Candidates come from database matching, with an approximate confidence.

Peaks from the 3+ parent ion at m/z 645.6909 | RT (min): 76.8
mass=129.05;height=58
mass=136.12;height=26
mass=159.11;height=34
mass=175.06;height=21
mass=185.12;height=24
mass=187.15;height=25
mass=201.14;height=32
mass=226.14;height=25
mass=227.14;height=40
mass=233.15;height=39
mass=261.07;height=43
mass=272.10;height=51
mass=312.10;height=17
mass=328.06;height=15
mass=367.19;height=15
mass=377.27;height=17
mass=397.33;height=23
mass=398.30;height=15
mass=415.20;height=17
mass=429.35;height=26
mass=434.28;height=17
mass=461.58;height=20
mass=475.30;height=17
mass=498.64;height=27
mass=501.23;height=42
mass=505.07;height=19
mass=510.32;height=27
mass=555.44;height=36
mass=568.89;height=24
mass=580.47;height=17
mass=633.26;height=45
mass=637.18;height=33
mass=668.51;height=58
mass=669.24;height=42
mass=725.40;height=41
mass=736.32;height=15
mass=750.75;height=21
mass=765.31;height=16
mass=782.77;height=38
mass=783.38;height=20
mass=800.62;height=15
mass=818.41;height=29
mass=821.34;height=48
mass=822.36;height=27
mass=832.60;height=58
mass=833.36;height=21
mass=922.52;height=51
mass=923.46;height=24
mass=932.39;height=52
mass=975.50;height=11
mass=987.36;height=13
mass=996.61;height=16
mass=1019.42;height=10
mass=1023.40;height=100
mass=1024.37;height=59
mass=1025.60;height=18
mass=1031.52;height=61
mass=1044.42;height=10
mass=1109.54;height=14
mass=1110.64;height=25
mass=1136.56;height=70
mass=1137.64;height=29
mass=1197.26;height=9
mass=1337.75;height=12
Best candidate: TGIVDISILTTGMSATARK (prob. 99%)
Molecular formula: C82H147N23O28S
Calculated mass: 1934.0507 Da
Mass error: +0.1 ppm
Explained intensity: 45%
Bonds covered: 11 of 18
Precursor neutral mass: 1934.051 Da
Matched peaks:
1023.40: y10
1136.56: y11
1024.37: y10 13C
832.60: y16^2+
129.05: y1-H2O
272.10: b3
922.52: y9
821.34: y8
633.26: y6
669.24: y13^2+
725.40: y14^2+
782.77: y15^2+
555.44: y16^3+
159.11: b2
1137.64: y11 13C
822.36: y8 13C
923.46: y9 13C
568.89: y11^2+
461.58: y9^2+
475.30: y4

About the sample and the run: Sampled organism(s): Xenopus laevis. Recorded for this sample: material: egg extract; extract: biotinylated H3.3 N-terminal tail peptide pull-down, streptavidin beads. The sample was digested using trypsin. Instrument: Orbitrap Fusion (fragmentation by HCD). MS2 resolution: low (0.5 m/z tolerance).